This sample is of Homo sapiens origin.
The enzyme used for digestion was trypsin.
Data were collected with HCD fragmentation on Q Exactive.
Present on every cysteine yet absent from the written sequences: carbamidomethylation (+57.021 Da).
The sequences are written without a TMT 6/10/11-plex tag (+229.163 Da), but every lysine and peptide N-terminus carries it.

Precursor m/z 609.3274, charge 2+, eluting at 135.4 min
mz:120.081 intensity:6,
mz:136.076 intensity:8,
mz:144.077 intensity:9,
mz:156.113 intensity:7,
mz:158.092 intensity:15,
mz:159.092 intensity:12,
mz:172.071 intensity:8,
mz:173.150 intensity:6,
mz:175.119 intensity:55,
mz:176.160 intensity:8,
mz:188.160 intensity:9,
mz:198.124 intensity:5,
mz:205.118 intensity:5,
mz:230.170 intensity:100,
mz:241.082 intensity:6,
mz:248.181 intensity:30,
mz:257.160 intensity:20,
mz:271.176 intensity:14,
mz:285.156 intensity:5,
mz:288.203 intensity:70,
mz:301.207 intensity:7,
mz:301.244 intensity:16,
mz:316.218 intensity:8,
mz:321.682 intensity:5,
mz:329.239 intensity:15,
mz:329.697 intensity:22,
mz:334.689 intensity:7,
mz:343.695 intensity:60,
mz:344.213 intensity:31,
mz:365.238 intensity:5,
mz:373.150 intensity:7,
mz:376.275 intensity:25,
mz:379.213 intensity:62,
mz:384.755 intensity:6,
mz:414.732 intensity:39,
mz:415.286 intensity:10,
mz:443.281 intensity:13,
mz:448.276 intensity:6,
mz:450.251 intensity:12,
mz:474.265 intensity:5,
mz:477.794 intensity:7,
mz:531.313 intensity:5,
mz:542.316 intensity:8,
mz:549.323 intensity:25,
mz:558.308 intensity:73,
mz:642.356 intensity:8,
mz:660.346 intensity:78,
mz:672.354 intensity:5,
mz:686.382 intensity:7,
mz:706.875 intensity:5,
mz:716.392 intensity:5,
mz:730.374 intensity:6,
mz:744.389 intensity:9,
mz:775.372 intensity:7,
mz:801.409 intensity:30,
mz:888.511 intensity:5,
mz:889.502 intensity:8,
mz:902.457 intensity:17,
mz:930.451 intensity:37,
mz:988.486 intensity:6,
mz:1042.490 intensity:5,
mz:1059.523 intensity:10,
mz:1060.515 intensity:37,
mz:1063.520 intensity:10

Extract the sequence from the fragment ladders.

Precursor (2+) at m/z 609.3274: neutral mass 1216.640 Da.

y ladder, starting at 19.018 for water plus a proton, read from the C-terminus:
y1 175.119: +156.101 = R
y2 288.203: +113.084 = L/I
y ion 474.265: +186.062 = a gap, perhaps W, or A + D, or E + G
y ion 660.346: +186.081 = W
y ion 775.372: +115.026 = D
MH+ - last y ion: 442.28 = a gap, perhaps G + R, or N + V, after taking off the terminal +229.16

b series, read from the N-terminus, starting from a proton (1.007):
b1 344.213: +343.206 = N with the terminal +229.16
b2 443.281: +99.068 = V
b3 558.308: +115.027 = D
b4 744.389: +186.081 = W
b5 801.409: +57.020 = G
b6 930.451: +129.042 = E
From the last b ion to the whole peptide (MH+ - H2O): 269.19 = a gap, perhaps L/I + R

The assignment is NVDWGEIR, and calculation gives its mass as 1216.640 Da. These steps cannot tell L from I.

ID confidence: 99%
Assigned peaks: {"y1-NH3": 158.092, "Imm-W": 159.092, "y1": 175.119, "tag ion": 230.170, "y2-NH3": 271.176, "y2": 288.203, "a1": 316.218, "b1": 344.213, "internal-WGE": 373.150, "a2": 415.286, "b2": 443.281, "y4": 474.265, "b3": 558.308, "y5": 660.346, "a4": 716.392, "b4": 744.389, "y6": 775.372, "b5": 801.409, "a6": 902.457, "b6": 930.451}